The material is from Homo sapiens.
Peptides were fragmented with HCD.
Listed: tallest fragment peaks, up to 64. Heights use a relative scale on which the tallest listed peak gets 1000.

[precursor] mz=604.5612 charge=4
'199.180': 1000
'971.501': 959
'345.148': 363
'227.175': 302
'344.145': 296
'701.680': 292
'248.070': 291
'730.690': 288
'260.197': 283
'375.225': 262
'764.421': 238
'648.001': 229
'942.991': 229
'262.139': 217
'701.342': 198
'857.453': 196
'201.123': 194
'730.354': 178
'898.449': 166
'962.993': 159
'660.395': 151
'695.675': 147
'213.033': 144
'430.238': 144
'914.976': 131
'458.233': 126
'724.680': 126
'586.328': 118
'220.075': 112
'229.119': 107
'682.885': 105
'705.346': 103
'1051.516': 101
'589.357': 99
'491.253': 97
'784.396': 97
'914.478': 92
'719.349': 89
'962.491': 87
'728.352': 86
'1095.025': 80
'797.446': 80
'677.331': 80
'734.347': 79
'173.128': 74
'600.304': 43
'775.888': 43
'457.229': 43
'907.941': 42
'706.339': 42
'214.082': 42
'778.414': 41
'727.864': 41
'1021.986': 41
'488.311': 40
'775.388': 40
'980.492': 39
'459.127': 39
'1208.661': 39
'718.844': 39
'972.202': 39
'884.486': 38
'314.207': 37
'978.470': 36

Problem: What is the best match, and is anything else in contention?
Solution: {"LLSC(+57.02)GGNWYRPLNSHATLLDK": "99%"}

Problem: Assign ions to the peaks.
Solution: {"a2": 199.18, "y17 2+": 971.50, "b2": 227.18, "y18 3+ isotope": 701.68, "internal SC(+57.02)": 248.07, "y19 3+ isotope": 730.69, "y3": 375.23, "y13 2+": 764.42, "y17 3+": 648.00, "y16 2+": 942.99, "y2": 262.14, "y18 3+": 701.34, "y14 2+": 857.45, "internal LS": 201.12, "y19 3+": 730.35, "y17-NH3 2+": 962.99, "y6": 660.40, "y15 2+ isotope": 914.98, "internal SC(+57.02)-CO": 220.08, "internal LD": 229.12, "y12 2+": 682.89, "y18 2+": 1051.52, "y5": 589.36, "y9-NH3 2+": 491.25, "y15 2+": 914.48, "y17-H2O 2+": 962.49, "y19 2+": 1095.03, "y7": 797.45, "internal LS-CO": 173.13, "p-NH3 4+": 600.30, "y4": 488.31, "y11": 1208.66, "y8": 884.49, "b3": 314.21}

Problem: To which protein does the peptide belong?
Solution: Midasin (MDN1, Q9NU22), residues 446 to 466.

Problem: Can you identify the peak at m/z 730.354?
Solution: Ion: y19 3+. m/z: 730.354. Corresponds to the last 19 residues (SCGGNWYRPLNSHATLLDK), charge 3+.